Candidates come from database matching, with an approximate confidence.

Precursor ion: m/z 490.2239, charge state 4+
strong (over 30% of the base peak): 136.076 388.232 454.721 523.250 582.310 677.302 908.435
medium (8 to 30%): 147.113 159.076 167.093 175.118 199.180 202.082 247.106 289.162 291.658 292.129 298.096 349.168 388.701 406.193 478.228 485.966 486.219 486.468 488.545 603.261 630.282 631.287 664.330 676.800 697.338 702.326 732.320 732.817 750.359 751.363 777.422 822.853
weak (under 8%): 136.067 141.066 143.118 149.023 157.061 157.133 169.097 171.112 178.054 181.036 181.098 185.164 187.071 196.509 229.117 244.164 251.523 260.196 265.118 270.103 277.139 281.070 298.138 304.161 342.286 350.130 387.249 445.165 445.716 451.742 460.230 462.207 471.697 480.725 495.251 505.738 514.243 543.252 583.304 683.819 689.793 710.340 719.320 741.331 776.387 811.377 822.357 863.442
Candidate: KGEYQFC(+57.02)HPNDH(+57.02)VNR - 0.90
Chemical formula: C83H120N28O26S
Monoisotopic mass: 1956.8649 Da
Precursor error: +0.8 ppm
Matched intensity: 63%
Bond coverage: 12 of 14
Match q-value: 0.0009
From protein: Aspartate ammonia-lyase (aspA, P56149)
Taxon: Helicobacter pylori
Order not shown by the fragments: K1-E3
What each peak is: 136.076 [immonium Y], 159.076 [int GE-CO], 169.097 [b2-NH3], 175.118 [y1], 187.071 [int GE], 270.103 [int C(+57.02)H-CO], 289.162 [y2], 291.658 [y4 2+], 292.129 [int YQ], 298.096 [int C(+57.02)H], 298.138 [b3-NH3], 349.168 [y5 2+], 388.232 [y3], 406.193 [y6 2+], 445.165 [int FC(+57.02)H], 445.716 [y7-H2O 2+], 454.721 [y7 2+], 478.228 [b4], 485.966 [p-NH3 4+], 486.219 [p-NH3 4+ M+1], 486.468 [p-NH3 4+ M+2], 514.243 [y8-H2O 2+], 523.250 [y8 2+], 582.310 [y4], 603.261 [y9 2+], 676.800 [y10 2+], 677.302 [y10 2+ M+1], 697.338 [y5], 732.320 [y11-NH3 2+], 732.817 [y11-NH3 2+ M+1], 811.377 [y6], 822.357 [y12 2+], 822.853 [y12 2+ M+1], 908.435 [y7]

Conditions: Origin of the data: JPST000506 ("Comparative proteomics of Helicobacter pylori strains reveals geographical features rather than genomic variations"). Conditions of this sample: organism: Helicobacter pylori. Proteins were cut into peptides with trypsin.